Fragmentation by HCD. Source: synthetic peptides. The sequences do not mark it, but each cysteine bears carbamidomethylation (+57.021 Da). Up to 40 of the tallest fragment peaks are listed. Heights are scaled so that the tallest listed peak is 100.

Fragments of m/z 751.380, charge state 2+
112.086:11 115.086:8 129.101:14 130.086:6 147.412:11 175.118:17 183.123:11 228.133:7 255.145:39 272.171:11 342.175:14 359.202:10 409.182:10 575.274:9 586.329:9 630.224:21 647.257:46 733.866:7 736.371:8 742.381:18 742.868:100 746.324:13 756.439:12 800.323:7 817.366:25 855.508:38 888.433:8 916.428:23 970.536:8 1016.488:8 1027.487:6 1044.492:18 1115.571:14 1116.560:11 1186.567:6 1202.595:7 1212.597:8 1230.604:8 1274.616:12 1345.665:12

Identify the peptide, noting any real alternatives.
1) RAGSCDVAVQVSPR - 99%

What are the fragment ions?
y1 = 175.118, y2 = 272.171, y3 = 359.202, y5 = 586.329, y7 = 756.439, y8 = 855.508, y9 = 970.536, y12 = 1274.616, y13 = 1345.665, b6 = 647.257, b7 = 746.324, b8 = 817.366, b8^2+ = 409.182, b9 = 916.428, b10 = 1044.492, b12 = 1230.604, y2-NH3 = 255.145, y3-NH3 = 342.175, b6-NH3 = 630.224, b8-NH3 = 800.323, b12-H2O = 1212.597, a9 = 888.433, a10 = 1016.488, a12 = 1202.595, precursor-H2O^2+ = 742.381, precursor-NH3^2+ = 742.868, internal VQ = 228.133, imm R-NH3 = 112.086

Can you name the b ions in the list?
b6, b7, b8, b9, b10 and b12.

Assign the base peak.
The identity of the m/z 742.868 peak is precursor-NH3^2+: the whole peptide after loss of ammonia.